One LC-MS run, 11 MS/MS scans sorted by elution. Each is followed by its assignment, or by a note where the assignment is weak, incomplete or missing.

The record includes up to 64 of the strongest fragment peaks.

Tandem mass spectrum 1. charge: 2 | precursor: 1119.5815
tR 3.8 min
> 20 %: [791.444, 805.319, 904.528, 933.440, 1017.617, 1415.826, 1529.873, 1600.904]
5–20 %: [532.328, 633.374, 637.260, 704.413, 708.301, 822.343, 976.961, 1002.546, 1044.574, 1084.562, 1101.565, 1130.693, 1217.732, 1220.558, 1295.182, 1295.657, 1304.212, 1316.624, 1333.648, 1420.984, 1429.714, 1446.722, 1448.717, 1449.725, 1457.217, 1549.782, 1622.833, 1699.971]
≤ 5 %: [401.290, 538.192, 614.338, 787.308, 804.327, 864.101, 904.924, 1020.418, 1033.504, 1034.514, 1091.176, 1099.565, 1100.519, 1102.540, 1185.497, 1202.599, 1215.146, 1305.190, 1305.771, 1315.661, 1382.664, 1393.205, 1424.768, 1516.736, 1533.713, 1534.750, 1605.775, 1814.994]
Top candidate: YAGMDVANPTSLILSATMLLR at M+1 (confidence 0.90)
PTMs: none
Elemental formula: C98H165N25O30S2
Bond coverage: 14 of 20
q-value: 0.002
Fragment assignments: y3 = 401.290, y4 = 532.328, b5 = 538.192, y5 = 633.374, b6 = 637.260, y6 = 704.413, b7 = 708.301, y7 = 791.444, b8-H2O = 804.327, b8-NH3 = 805.319, b8 = 822.343, y8 = 904.528, y9 = 1017.617, y10 = 1130.693, y11 = 1217.732, b12 = 1220.558, b13-NH3 = 1316.624, b13 = 1333.648, y13 = 1415.826, b14-NH3 = 1429.714, b14 = 1446.722, b15-NH3 = 1516.736, y14 = 1529.873, y15 = 1600.904, y16 = 1699.971, y17 = 1814.994

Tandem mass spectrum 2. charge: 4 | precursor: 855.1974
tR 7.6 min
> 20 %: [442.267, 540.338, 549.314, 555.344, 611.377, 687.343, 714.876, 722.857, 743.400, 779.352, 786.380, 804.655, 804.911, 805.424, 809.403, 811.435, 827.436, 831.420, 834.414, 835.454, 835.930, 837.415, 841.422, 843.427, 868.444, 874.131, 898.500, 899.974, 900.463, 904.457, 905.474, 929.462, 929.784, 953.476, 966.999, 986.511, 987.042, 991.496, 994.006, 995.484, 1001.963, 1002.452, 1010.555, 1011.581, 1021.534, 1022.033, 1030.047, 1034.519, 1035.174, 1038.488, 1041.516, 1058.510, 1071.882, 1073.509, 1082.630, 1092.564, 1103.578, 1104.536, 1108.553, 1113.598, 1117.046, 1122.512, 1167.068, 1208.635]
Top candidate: IALELAGTELATNMGMLGALAGLTHAVTM[Oxidation]DGLDK at M+3 (confidence 0.80); else IALELAGTELATNMGMLGALAGLTH[Oxidation]AVTMDGLDK at M+3 (confidence 0.05)
Too few site-determining ions to place the modification firmly.
Fragment assignments (top candidate): b5 = 540.338, b6 = 611.377, y13++ = 687.343, y14++ = 722.857, y17-CH4SO++ = 811.435, y17-H2O++ = 834.414, y17++ = 843.427, b9 = 898.500, y18++ = 899.974, y20++ = 994.006, b10 = 1011.581, b11 = 1082.630, y23++ = 1167.068

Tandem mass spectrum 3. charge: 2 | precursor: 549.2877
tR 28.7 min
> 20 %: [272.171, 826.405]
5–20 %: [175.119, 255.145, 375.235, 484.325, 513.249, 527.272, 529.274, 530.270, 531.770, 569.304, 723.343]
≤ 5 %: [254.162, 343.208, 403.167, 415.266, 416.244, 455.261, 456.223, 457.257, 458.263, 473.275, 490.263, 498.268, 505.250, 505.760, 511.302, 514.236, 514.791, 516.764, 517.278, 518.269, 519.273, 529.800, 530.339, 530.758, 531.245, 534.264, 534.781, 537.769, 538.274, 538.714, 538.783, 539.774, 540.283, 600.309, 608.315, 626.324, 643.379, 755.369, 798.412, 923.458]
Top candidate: SVRGEAPEPR (confidence 0.95)
PTMs: none
Elemental formula: C45H76N16O16
Bond coverage: 5 of 9
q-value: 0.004
Fragment assignments: y1 = 175.119, y2-H2O = 254.162, y2-NH3 = 255.145, y2 = 272.171, b3 = 343.208, y4 = 498.268, b5 = 529.274, parent-H2O++ = 540.283, y5 = 569.304, b6 = 600.309, y7 = 755.369, a8 = 798.412, b8 = 826.405, b9 = 923.458

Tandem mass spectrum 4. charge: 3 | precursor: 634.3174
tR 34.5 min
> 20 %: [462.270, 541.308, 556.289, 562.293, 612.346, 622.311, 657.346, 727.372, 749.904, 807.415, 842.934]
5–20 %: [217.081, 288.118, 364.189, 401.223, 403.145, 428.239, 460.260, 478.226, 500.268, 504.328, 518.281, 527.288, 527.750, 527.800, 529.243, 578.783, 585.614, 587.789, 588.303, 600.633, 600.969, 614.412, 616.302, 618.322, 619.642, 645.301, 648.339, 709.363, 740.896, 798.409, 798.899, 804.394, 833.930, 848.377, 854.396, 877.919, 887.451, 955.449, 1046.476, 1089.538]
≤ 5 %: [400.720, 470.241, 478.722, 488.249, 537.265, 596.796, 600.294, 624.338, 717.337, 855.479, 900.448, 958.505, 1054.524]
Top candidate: TDADGKPYPTKN[Deamidated]GIHGTK (confidence 0.99)
PTMs: deamidation on N12
Elemental formula: C82H129N23O29
Bond coverage: 10 of 17
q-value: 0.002
Fragment assignments: b2 = 217.081, b3 = 288.118, y7++ = 364.189, b4 = 403.145, y8++ = 428.239, y10-H2O++ = 518.281, y10++ = 527.288, y16+++ = 562.293, b11-H2O++ = 578.783, b11++ = 587.789, y17+++ = 600.633, y17+++ iso1 = 600.969, y6 = 612.346, b12++ = 645.301, y12-H2O++ = 648.339, y12++ = 657.346, y7-H2O = 709.363, y7 = 727.372, y14-H2O++ = 740.896, y14++ = 749.904, y15-H2O++ = 798.409, y15++ = 807.415, y16-H2O++ = 833.930, y16++ = 842.934, b8 = 848.377, b17++ = 877.919, y17++ = 900.448, b10 = 1046.476

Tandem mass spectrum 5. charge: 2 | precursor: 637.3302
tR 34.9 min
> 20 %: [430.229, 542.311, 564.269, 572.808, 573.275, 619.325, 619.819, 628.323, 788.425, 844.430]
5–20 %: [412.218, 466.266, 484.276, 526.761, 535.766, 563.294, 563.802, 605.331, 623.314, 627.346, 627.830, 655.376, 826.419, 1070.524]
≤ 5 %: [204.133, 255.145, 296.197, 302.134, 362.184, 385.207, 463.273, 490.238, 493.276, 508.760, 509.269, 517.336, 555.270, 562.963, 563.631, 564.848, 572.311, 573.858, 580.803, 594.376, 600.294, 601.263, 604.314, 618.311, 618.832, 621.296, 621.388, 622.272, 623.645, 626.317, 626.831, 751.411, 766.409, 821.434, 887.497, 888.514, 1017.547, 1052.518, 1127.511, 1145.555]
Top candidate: EGFREPKPEGK (confidence 0.85)
PTMs: none
Elemental formula: C56H88N16O18
Bond coverage: 5 of 10
Fragment assignments: y2 = 204.133, y4-H2O = 412.218, y4 = 430.229, b4 = 490.238, int(PKPEG) = 509.269, b9-H2O++ = 526.761, b9++ = 535.766, b10-H2O++ = 555.270, y10-H2O++ = 563.802, y10++ = 572.808, parent-H2O++ = 628.323, y6 = 655.376, y7-H2O = 766.409, b7-H2O = 826.419, b7 = 844.430, b9-H2O = 1052.518, b9 = 1070.524

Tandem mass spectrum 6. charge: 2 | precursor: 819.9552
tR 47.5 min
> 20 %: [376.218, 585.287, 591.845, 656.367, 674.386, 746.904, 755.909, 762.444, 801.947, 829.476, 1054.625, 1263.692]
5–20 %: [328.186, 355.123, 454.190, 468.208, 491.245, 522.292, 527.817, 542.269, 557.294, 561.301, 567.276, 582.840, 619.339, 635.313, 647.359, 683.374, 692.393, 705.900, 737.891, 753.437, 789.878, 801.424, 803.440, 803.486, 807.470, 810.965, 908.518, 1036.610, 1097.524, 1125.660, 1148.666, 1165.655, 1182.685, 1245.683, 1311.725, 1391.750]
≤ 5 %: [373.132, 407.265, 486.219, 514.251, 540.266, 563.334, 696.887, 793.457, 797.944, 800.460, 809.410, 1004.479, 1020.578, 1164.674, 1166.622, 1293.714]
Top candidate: DLVEGAPKPLKN[Deamidated]GATK (confidence 0.99)
PTMs: deamidation on N12
Elemental formula: C72H123N19O24
Bond coverage: 12 of 15
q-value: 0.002
Fragment assignments: b3 = 328.186, y4 = 376.218, y5 = 491.245, b5 = 514.251, y10++ = 527.817, a6 = 557.294, y11++ = 563.334, b6-H2O = 567.276, y12-H2O++ = 582.840, b6 = 585.287, y12++ = 591.845, y6 = 619.339, y13-H2O++ = 647.359, y13++ = 656.367, y14++ = 705.900, b15-H2O++ = 737.891, b15++ = 746.904, y15-H2O++ = 753.437, y15++ = 762.444, y8 = 829.476, b10 = 1020.578, y10-H2O = 1036.610, y10 = 1054.625, y11 = 1125.660, b11 = 1148.666, y12-H2O = 1164.674, y12-NH3 = 1165.655, y12 = 1182.685, b12-H2O = 1245.683, b12 = 1263.692, y13-H2O = 1293.714, y13 = 1311.725, b14 = 1391.750

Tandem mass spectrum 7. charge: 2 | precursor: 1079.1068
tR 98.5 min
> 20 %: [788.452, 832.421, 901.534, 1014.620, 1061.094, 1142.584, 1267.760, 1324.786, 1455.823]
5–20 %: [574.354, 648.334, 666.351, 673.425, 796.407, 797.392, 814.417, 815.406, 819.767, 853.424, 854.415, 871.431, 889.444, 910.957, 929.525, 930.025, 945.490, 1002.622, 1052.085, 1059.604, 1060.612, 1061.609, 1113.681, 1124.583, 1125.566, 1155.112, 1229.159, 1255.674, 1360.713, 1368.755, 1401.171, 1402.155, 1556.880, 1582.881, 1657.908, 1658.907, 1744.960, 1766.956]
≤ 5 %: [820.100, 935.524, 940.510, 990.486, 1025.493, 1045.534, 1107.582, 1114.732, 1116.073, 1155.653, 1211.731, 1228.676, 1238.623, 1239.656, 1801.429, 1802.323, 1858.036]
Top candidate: QAVISTTMGPGVIIDVNSILK at M+1 (confidence 0.99)
PTMs: none
Elemental formula: C95H166N24O30S
Bond coverage: 13 of 20
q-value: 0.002
Fragment assignments: y5 = 574.354, y6 = 673.425, y7 = 788.452, b8-H2O = 814.417, b8-NH3 = 815.406, b8 = 832.421, b9-H2O = 871.431, b9 = 889.444, y8 = 901.534, y18++ = 929.525, y18++ iso1 = 930.025, y9 = 1014.620, y10 = 1113.681, b12-H2O = 1124.583, b12-NH3 = 1125.566, b12 = 1142.584, b13 = 1255.674, y12 = 1267.760, y13 = 1324.786, b14 = 1368.755, y14 = 1455.823, y15 = 1556.880, y16 = 1657.908, y16 iso1 = 1658.907, y17 = 1744.960, y18 = 1858.036

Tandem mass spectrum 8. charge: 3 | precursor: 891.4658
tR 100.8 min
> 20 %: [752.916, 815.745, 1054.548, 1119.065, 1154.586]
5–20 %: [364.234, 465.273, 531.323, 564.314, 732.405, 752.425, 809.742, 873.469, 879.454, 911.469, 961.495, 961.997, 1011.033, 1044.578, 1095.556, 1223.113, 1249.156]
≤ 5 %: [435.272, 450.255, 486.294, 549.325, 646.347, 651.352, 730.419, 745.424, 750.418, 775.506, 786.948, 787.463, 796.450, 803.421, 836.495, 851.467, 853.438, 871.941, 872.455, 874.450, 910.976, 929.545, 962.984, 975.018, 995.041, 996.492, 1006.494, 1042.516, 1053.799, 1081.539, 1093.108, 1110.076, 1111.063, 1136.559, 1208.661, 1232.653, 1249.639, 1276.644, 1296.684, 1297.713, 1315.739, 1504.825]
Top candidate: LIHAESVTNDLYASLDLAVDKLDR at M+1 (confidence 0.99)
PTMs: none
Elemental formula: C117H191N31O40
Bond coverage: 16 of 23
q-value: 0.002
Fragment assignments: b3 = 364.234, b4 = 435.272, y8++ = 465.273, y4 = 531.323, b5 = 564.314, y5 = 646.347, b6 = 651.352, b7-H2O = 732.405, y6 = 745.424, b7 = 750.418, y14++ = 796.450, y22+++ = 815.745, b8 = 851.467, y23+++ = 853.438, b16++ = 871.941, y16++ = 910.976, y8 = 929.545, y17++ = 961.495, y17++ iso1 = 961.997, y18++ = 1011.033, y9 = 1044.578, y19++ = 1054.548, y20-H2O++ = 1110.076, y20++ = 1119.065, y21++ = 1154.586, y22++ = 1223.113, b23++ = 1249.156, y12-H2O = 1297.713, y12 = 1315.739

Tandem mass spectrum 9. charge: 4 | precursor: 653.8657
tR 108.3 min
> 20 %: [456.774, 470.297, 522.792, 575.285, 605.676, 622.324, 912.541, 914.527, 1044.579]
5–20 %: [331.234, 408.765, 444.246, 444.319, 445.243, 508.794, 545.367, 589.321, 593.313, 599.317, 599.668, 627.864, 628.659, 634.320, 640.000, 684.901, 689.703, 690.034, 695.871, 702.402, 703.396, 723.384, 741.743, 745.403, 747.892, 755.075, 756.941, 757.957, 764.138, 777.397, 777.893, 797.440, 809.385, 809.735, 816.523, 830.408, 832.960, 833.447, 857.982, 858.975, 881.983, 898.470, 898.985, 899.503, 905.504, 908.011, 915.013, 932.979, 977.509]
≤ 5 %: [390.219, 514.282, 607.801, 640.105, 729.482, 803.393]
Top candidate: IGLSPESLPTVSKEEVESAITLLAK at M+1 (confidence 0.90)
PTMs: none
Elemental formula: C116H199N27O40
Bond coverage: 7 of 24
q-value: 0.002
Fragment assignments: y3 = 331.234, y8++ = 408.765, y4 = 444.319, y5 = 545.367, y17+++ = 605.676, y7 = 729.482, b8 = 797.440, y8 = 816.523, b17++ = 898.470, y17-NH3++ = 899.503, y17++ = 908.011, b18-H2O++ = 932.979, b19++ = 977.509

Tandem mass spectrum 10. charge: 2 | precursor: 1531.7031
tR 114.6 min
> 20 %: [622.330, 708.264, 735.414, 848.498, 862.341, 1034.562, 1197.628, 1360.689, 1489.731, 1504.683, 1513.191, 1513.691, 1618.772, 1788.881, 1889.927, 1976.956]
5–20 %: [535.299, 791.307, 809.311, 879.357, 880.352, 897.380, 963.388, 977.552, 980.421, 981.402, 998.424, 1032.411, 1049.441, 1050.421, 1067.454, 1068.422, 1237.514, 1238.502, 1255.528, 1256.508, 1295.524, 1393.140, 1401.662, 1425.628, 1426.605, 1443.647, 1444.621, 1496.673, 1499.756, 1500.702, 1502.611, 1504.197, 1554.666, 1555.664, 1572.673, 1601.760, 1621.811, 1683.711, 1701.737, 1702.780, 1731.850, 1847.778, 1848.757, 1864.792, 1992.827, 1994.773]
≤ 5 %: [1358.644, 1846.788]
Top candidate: QMSTNYTATSSTGLQ[Deamidated]EYYGEILSNVFR at M+1 (confidence 0.90)
PTMs: deamidation on Q15
Elemental formula: C133H201N33O48S
Bond coverage: 16 of 26
Fragment assignments: y4 = 535.299, y5 = 622.330, b6-NH3 = 708.264, y6 = 735.414, b7-NH3 = 809.311, y7 = 848.498, b8-H2O = 879.357, b8-NH3 = 880.352, b8 = 897.380, b9-H2O = 980.421, b9-NH3 = 981.402, b9 = 998.424, y9 = 1034.562, b10-H2O = 1067.454, b10-NH3 = 1068.422, y10 = 1197.628, b12-H2O = 1255.528, b12-NH3 = 1256.508, y11 = 1360.689, y25-NH3++ = 1393.140, y25++ = 1401.662, b14-H2O = 1425.628, b14-NH3 = 1426.605, b14 = 1443.647, y12 = 1489.731, b15-H2O = 1554.666, b15-NH3 = 1555.664, b15 = 1572.673, y13-NH3 = 1601.760, y13 = 1618.772, b16-H2O = 1683.711, b16 = 1701.737, y14 = 1731.850, y15 = 1788.881, b17-H2O = 1846.788, b17-NH3 = 1847.778, b17 = 1864.792, y16 = 1889.927, y17 = 1976.956

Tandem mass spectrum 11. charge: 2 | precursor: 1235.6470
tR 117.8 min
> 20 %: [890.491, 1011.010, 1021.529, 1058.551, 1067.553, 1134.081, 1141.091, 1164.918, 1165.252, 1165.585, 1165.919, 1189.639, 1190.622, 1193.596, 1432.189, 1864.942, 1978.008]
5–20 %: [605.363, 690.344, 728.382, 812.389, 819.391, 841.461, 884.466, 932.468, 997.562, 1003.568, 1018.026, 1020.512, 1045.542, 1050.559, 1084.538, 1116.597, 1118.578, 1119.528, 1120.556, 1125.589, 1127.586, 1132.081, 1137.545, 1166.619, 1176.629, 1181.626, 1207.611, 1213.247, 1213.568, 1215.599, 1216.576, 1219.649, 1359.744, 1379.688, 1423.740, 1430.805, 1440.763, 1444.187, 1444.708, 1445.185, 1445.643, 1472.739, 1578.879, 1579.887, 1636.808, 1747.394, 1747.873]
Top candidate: ITMDGTEYLILKEEDILGVFVA at M+1 (confidence 0.90)
PTMs: none
Elemental formula: C113H181N23O36S
Bond coverage: 9 of 21
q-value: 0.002
Fragment assignments: y6 = 605.363, b18++ = 1018.026, b19-H2O++ = 1058.551, b19++ = 1067.553, b10-H2O = 1119.528, b20-H2O++ = 1132.081, b10 = 1137.545, b20++ = 1141.091, b21-H2O++ = 1181.626, b21++ = 1190.622, y11 = 1219.649, b14 = 1636.808, b16 = 1864.942, b17 = 1978.008

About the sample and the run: Experimental condition: organism: acid mine drainage microbial community; material: biofilm; time: time point 0; setting: laboratory bioreactor, 40 °C, aerobic. The protease here was trypsin. Fragmentation was carried out by CID, with LTQ Orbitrap Velos as the instrument.